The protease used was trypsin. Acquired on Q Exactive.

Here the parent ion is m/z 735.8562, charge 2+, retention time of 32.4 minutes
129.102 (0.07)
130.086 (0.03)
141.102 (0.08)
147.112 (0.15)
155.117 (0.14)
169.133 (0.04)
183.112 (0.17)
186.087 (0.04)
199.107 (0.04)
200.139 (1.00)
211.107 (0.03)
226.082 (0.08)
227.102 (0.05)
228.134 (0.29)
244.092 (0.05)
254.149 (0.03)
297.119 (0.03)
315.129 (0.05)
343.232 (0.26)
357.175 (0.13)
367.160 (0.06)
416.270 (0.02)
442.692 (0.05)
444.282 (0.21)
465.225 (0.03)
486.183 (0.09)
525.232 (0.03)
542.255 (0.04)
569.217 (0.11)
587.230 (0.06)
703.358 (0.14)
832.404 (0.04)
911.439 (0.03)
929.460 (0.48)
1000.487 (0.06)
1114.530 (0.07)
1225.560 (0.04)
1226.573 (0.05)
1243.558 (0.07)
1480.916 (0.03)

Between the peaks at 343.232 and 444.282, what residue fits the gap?
Gap 101.050: threonine (T), residue mass 101.048.

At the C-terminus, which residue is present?
Lysine (K).

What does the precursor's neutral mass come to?
1469.698 Da, the result of (m/z minus 1.00728) times 2.

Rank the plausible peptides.
NIENAPEGSDTPVK
Probability correct: 0.99

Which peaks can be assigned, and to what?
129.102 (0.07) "y1-H2O+"
130.086 (0.03) "y1-NH3+"
141.102 (0.08) "?"
147.112 (0.15) "y1+"
155.117 (0.14) "?"
169.133 (0.04) "?"
183.112 (0.17) "?"
186.087 (0.04) "int. NA"
199.107 (0.04) "int. TP"
200.139 (1.00) "a2+"
211.107 (0.03) "b2-NH3+"
226.082 (0.08) "int. EN-H2O"
227.102 (0.05) "int. PE"
228.134 (0.29) "b2+"
244.092 (0.05) "int. EN"
254.149 (0.03) "?"
297.119 (0.03) "int. ENA-H2O"
315.129 (0.05) "int. ENA"
343.232 (0.26) "y3+"
357.175 (0.13) "b3+"
367.160 (0.06) "?"
416.270 (0.02) "?"
442.692 (0.05) "?"
444.282 (0.21) "y4+"
465.225 (0.03) "y9++"
486.183 (0.09) "int. PEGSD"
525.232 (0.03) "b5-NH3+"
542.255 (0.04) "b5+"
569.217 (0.11) "?"
587.230 (0.06) "int. PEGSDT"
703.358 (0.14) "y7+"
832.404 (0.04) "y8+"
911.439 (0.03) "y9-H2O+"
929.460 (0.48) "y9+"
1000.487 (0.06) "y10+"
1114.530 (0.07) "y11+"
1225.560 (0.04) "y12-H2O+"
1226.573 (0.05) "y12-H2O+ 13C"
1243.558 (0.07) "y12+"
1480.916 (0.03) "?"